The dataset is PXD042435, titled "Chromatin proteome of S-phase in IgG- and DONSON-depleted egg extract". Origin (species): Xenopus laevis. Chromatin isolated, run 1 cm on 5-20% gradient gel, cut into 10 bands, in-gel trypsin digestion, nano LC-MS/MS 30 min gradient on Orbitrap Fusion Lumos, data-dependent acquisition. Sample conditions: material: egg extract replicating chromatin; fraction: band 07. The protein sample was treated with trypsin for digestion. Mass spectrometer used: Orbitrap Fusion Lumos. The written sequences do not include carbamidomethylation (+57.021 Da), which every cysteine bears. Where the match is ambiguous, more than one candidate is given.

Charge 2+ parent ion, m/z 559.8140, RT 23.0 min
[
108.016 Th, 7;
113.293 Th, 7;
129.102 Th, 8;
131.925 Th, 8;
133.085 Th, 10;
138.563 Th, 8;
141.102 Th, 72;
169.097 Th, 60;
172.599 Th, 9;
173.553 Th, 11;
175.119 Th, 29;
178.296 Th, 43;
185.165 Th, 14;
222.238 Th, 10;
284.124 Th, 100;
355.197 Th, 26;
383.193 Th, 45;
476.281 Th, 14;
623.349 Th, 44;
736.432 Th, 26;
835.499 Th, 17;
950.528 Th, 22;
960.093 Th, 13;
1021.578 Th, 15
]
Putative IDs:
1) PADVIFSTIR, 99%
Explained intensity: 74%
Peak identities:
141.10,a2
169.10,b2
175.12,y1
284.12,b3
355.20,a4
383.19,b4
476.28,y4
623.35,y5
736.43,y6
835.50,y7
950.53,y8